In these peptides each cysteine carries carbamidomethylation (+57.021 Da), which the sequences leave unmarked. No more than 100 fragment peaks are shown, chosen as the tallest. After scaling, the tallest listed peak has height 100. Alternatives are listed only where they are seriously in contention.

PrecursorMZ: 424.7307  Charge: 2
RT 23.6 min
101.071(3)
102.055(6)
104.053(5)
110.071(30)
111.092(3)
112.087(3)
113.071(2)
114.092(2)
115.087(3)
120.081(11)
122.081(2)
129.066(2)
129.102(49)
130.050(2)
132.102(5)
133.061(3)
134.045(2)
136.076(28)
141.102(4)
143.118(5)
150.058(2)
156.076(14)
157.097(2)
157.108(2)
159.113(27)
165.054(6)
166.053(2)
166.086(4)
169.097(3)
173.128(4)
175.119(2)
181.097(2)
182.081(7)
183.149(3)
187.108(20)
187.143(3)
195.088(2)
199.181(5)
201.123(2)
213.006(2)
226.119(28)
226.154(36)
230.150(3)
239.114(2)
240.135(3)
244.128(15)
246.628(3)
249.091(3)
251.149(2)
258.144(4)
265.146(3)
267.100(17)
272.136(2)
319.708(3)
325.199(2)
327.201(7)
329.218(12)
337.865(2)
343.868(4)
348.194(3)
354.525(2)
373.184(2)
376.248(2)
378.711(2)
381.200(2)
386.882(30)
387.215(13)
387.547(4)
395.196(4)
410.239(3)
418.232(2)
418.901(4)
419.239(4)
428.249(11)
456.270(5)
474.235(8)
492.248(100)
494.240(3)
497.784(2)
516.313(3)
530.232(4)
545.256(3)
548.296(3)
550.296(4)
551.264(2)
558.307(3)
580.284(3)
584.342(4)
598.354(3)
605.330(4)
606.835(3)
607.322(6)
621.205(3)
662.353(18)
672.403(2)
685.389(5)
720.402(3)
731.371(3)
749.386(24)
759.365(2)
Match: VSGLPKTM[+15.9949] (secure, 99%)
Mods: oxidation on M8
Precursor mass error: -0.6 ppm
Explained intensity: 43%
Cleavages seen: 7 of 7
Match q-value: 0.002
Cleavage: one end was not made by the enzyme
Order not shown by the fragments: none
Annotated peaks: 102.06 = y1-CH4SO, 104.05 = imm(M), 159.11 = a2, 166.05 = y1, 169.10 = b2-H2O, 187.11 = b2, 226.12 = b3-H2O, 240.14 = internal SGL-H2O, 244.13 = b3, 246.63 = y4²⁺, 249.09 = y2-H2O, 258.14 = internal SGL, 267.10 = y2, 327.20 = internal PKT, 395.20 = y3, 428.25 = y4-CH4SO, 474.24 = y4-H2O, 492.25 = y4, 598.35 = y6-CH4SO, 605.33 = y5, 662.35 = y6, 685.39 = y7-CH4SO, 731.37 = y7-H2O, 749.39 = y7

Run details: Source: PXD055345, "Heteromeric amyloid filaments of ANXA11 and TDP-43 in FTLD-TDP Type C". organism=Homo sapiens. Conditions of this sample: material: prefrontal cortex, sarkosyl-insoluble filament extract; clinical group: FTLD-TDP type C; extract: sarkosyl-insoluble, chymotrypsin digest; fraction: 2. Cleavage enzyme: chymotrypsin. Spectra from Q Exactive Plus, fragmentation method HCD.